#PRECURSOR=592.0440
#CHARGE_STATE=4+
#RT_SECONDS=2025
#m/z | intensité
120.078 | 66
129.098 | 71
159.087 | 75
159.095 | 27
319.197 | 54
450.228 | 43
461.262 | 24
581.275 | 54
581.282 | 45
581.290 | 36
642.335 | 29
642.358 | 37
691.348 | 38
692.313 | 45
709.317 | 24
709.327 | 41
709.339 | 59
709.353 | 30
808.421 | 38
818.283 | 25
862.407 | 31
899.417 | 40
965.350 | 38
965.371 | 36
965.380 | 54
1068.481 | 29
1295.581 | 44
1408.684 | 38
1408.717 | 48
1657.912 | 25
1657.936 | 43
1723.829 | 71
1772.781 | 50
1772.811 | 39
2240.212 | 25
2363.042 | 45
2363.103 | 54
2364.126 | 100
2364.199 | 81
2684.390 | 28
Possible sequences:
1) GKEDVIWELLNHAQEHFGKD	60%
2) none of these	40%
Assigned peaks:
1723.829	y14
120.078	imm F
1295.581	y11
808.421	b14-H2O++
1408.684	y12
862.407	y14++
709.353	b12-NH3++
1068.481	y9
642.335	b6

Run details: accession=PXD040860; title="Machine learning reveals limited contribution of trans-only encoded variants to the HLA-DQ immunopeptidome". The analysed material came from Homo sapiens. Conditions of this sample: run type: fraction series; strain: IHW09013; material: HLA-homozygous B lymphoblastoid cells; medium: RPMI with 15% fetal bovine serum and sodium pyruvate; extract: HLA-DQ-bound peptides (SPVL3 antibody affinity eluate); fraction: RP-HPLC fraction 26. The peptides were analyzed without enzymatic digestion. Spectrometer: TripleTOF 5600.